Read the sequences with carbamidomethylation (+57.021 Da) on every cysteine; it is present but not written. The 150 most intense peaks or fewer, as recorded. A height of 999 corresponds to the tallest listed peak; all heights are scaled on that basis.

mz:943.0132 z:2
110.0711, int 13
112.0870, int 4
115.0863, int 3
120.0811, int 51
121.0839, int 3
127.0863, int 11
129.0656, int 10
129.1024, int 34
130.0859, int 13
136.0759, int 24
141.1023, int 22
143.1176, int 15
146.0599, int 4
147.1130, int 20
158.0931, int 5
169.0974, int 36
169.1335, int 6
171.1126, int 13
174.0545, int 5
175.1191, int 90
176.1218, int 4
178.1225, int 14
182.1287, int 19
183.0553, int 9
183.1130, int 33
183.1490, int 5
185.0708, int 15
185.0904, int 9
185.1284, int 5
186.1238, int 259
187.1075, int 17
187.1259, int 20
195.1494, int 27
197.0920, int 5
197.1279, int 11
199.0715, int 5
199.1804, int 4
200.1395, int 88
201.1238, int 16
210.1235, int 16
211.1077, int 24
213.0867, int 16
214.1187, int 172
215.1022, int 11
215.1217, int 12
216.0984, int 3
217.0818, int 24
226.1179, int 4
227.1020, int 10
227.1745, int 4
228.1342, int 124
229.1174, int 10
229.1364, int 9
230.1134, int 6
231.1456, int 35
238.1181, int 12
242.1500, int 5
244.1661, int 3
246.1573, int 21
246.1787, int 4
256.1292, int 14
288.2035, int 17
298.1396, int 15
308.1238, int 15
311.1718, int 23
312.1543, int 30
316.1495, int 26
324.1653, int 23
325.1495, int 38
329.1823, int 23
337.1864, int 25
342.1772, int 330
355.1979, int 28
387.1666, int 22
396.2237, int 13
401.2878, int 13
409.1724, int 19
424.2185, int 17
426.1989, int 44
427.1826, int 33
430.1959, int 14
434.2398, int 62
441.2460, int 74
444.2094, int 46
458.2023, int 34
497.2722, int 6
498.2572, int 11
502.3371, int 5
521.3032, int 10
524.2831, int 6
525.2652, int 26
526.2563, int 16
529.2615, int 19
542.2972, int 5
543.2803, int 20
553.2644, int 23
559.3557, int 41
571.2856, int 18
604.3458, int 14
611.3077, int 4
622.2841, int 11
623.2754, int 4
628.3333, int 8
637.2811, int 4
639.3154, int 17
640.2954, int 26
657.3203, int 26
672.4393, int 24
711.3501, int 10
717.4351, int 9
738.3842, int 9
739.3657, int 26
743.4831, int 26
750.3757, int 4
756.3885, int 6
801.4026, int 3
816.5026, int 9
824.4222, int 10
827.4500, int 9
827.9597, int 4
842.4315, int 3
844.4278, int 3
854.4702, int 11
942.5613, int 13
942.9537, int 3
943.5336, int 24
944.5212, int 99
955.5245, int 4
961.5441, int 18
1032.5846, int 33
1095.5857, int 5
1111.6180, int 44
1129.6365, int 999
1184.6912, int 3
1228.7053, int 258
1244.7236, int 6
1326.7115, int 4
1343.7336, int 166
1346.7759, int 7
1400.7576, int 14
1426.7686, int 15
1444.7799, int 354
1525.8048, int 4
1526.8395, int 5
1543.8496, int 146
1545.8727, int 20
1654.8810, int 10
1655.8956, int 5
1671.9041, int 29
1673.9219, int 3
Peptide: NVQVTDVPAW(+31.99)ALGTLLR
Confidence: 90%
Modifications: dioxidation on W10
Elemental formula: C84H137N23O26
Monoisotopic mass: 1884.0105 Da
Cleavages seen: 15 of 16
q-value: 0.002
Identified fragments: y1 175.1191; y2 288.2035; y3 401.2878; y4 502.3371; y5 559.3557; y6 672.4393; y7 743.4831; y8 961.5441; y9 1032.5846; y10 1129.6365; y11 1228.7053; y12 1343.7336; y13 1444.7799; y14 1543.8496; y15 1671.9041; b2 214.1187; b3 342.1772; b4 441.2460; b5 542.2972; b6 657.3203; b7 756.3885; y1-NH3 158.0931; y10-H2O 1111.6180; y12-NH3 1326.7115; y13-H2O 1426.7686; y15-NH3 1654.8810; y15-H2O^2+ 827.4500; b2-NH3 197.0920; b3-H2O 324.1653; b3-NH3 325.1495; b4-NH3 424.2185; b5-H2O 524.2831; b5-NH3 525.2652; b6-H2O 639.3154; b6-NH3 640.2954; b7-H2O 738.3842; b7-NH3 739.3657; a2 186.1238; int PA-CO 141.1023; int LG-CO 143.1176; int PA 169.0974; int VP-CO 169.1335; int LG 171.1126; int VT-H2O 183.1130; int AL 185.1284; int DV-CO 187.1075; int VP 197.1279; int TD-H2O 199.0715; int LL-CO 199.1804; int VQ-CO 200.1395; int VT 201.1238; int DV 215.1022; int TD 217.0818; int LL 227.1745; int VQ 228.1342; int ALG 242.1500; int VTD-H2O 298.1396; int QVT-H2O 311.1718; int DVP 312.1543; int VTD 316.1495; int QVT 329.1823; int PAW(+31.99) 387.1666; int QVTD 444.2094; int PAW(+31.99)A 458.2023; int PAW(+31.99)AL 571.2856; R-NH3 immonium 112.0870; y1 isotope 176.1218; a2 isotope 187.1259; b2 isotope 215.1217; int VQ isotope 229.1364; y15-NH3 isotope 1655.8956

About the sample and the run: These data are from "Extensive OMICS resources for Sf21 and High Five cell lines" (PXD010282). Species listed for the study: Spodoptera frugiperda and Trichoplusia ni. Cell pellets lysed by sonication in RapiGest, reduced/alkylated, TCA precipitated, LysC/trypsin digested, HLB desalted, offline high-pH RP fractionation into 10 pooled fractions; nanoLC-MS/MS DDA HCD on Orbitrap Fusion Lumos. Sample details: strain: Sf21; material: cells; extract: tryptic peptides, high pH reversed-phase prefractionated; method: MaxQuant Andromeda peak list, HCD FTMS. The proteins underwent trypsin digestion. Processing: isotope clusters collapsed and converted to charge 1; other peaks left as measured.